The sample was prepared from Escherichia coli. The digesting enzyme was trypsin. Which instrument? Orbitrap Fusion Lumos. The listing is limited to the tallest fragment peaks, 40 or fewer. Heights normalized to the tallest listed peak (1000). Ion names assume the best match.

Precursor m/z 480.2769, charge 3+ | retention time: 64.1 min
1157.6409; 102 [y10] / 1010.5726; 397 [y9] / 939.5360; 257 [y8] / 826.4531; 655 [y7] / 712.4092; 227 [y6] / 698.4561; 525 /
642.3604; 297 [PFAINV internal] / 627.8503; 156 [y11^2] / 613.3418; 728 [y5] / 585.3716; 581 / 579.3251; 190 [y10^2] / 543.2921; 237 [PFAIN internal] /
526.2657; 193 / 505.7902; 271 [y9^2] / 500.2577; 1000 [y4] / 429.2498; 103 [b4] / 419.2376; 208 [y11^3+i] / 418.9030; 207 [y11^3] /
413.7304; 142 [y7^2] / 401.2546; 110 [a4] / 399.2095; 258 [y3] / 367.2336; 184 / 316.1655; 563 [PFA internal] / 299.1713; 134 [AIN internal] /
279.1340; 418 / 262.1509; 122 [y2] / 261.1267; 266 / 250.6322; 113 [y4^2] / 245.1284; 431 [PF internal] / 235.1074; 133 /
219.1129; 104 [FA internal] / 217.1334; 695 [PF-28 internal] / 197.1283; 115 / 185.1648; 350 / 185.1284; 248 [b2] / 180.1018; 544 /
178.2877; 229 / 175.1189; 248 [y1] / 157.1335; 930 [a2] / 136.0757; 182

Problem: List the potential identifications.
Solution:
#1 ALPFAINVLTHSR (99%)